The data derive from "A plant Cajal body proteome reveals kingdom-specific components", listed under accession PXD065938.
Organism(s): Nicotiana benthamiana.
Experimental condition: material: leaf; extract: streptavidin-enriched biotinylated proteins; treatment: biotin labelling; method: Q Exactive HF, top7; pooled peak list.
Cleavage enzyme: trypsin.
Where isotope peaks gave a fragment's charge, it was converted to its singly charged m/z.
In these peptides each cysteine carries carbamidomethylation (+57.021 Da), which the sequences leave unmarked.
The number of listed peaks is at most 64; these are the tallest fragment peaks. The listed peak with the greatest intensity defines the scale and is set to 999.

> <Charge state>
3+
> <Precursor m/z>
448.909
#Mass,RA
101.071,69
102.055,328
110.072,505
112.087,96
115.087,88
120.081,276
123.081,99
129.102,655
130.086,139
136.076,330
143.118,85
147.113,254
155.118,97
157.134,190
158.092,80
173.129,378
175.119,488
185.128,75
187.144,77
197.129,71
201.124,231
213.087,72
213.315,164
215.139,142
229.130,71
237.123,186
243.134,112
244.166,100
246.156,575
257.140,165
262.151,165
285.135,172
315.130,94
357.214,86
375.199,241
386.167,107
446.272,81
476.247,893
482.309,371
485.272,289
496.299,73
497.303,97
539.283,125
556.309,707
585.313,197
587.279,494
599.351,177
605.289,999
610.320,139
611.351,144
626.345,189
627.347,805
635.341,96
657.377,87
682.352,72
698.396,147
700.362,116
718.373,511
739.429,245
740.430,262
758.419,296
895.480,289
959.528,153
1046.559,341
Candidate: KLDQAALETEAR
How sure: 99%
Molecular formula: C56H97N17O21
Theoretical neutral mass: 1343.7045 Da
Observed mass: 1343.705 Da
Matched peaks:
175.119: y(1)+ +R
246.156: y(2)+ +A
375.199: y(3)+ +E
476.247: y(4)+ +T
605.289: y(5)+ +E
718.373: y(6)+ +L
357.214: b(3)+ +KLD
485.272: b(4)+ +Q
556.309: b(5)+ +A
627.347: b(6)+ +A
740.430: b(7)+ +L
158.092: y(1)-NH3+
229.130: y(2)-NH3+
587.279: y(5)-H2O+
700.362: y(6)-H2O+
539.283: b(5)-NH3+
610.320: b(6)-NH3+
599.351: a(6)+
157.134: internal AL-CO
185.128: internal AL
215.139: internal LE-CO
243.134: internal LE
315.130: internal DQA
386.167: internal DQAA
101.071: immonium Q
102.055: immonium E
112.087: immonium R-NH3